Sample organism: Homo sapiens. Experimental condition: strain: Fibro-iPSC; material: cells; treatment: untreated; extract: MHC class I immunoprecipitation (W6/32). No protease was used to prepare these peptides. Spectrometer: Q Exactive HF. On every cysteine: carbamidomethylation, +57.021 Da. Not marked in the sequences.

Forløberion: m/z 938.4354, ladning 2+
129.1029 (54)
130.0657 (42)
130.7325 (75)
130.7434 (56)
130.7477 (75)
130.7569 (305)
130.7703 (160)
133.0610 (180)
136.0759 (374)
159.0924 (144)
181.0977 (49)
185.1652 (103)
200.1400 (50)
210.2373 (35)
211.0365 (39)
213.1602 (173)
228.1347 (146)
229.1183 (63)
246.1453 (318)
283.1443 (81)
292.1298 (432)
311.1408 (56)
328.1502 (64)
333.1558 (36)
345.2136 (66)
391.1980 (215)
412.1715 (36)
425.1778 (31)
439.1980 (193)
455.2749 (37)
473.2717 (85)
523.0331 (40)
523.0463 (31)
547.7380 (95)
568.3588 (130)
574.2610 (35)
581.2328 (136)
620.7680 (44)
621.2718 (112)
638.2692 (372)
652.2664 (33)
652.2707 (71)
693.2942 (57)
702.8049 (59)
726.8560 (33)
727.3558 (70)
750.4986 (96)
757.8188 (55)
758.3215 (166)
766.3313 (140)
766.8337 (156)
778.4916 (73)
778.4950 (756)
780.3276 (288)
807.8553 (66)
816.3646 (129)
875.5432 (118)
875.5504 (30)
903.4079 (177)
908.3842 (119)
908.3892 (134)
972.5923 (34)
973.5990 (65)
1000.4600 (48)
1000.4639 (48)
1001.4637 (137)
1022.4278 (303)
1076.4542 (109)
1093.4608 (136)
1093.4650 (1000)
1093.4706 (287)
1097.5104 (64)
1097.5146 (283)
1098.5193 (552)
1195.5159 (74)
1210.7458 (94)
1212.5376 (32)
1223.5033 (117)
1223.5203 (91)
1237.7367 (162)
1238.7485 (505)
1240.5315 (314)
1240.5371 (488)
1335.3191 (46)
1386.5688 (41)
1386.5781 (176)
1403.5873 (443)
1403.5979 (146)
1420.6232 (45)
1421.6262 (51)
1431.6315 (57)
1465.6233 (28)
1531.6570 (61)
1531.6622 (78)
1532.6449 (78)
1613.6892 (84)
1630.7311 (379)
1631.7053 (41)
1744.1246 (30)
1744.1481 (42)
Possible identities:
#1 AQHDEAQQNAFYQVLN (99%)
Mods: none
Mass error: +0.8 ppm
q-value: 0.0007
Neutral mass: 1874.856 Da
Assignments: 1093.4650 (b10) | 1630.7311 (b14) | 136.0759 (imm(Y)) | 246.1453 (y2) | 1240.5315 (b11) | 1022.4278 (b9) | 780.3276 (b7) | 391.1980 (internal YQV) | 439.1980 (internal FYQ) | 133.0610 (y1) | 766.8337 (b13 2+ M+1) | 228.1347 (y2-H2O) | 1403.5979 (b12) | 766.3313 (b13 2+) | 581.2328 (b5) | 908.3842 (b8) | 1223.5033 (b11-NH3) | 473.2717 (y4) | 1613.6892 (b14-NH3) | 345.2136 (y3) | 229.1183 (y2-NH3) | 1531.6570 (b13) | 693.2942 (b12-H2O 2+) | 757.8188 (b13-NH3 2+) | 620.7680 (b11 2+) | 1386.5688 (b12-NH3) | 333.1558 (internal NAF) | 652.2664 (b6) | 1212.5376 (a11)
Likely co-fragmented peptide: GIQRIPLPPPPAPETYE, charge 2, m/z 938.00; its peaks: 412.1715 (y3) | 455.2749 (b4) | 568.3588 (b5) | 638.2692 (y5) | 778.4950 (b7) | 875.5432 (b8) | 903.4079 (y8) | 972.5923 (b9) | 1000.4639 (y9) | 1097.5146 (y10) | 1237.7367 (b12)